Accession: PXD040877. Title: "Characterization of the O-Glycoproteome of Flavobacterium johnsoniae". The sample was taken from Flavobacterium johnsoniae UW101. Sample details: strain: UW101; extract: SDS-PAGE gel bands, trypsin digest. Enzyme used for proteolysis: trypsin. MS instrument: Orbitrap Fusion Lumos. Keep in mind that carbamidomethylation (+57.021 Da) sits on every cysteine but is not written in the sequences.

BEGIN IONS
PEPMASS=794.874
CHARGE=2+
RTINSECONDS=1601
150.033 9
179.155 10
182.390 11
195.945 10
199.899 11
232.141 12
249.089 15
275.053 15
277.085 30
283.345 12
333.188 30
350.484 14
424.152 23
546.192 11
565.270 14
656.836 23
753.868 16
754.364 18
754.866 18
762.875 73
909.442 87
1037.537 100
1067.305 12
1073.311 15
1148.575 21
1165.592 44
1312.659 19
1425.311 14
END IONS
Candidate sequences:
#1 M[+15.9949]EFQKDNTFVTGR, confident, 99%
Intensity explained: 69%
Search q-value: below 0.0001
Precursor neutral mass: 1587.733 Da
Order not shown by the fragments: M1-E2, D6-V10, G12-R13
Labelled peaks: 232.141 is y2, 249.089 is a2, 277.085 is b2, 333.188 is y3, 424.152 is b3, 656.836 is y11^2, 762.875 is prec-CH4SO^2, 909.442 is y8, 1037.537 is y9, 1148.575 is y10-NH3, 1165.592 is y10, 1312.659 is y11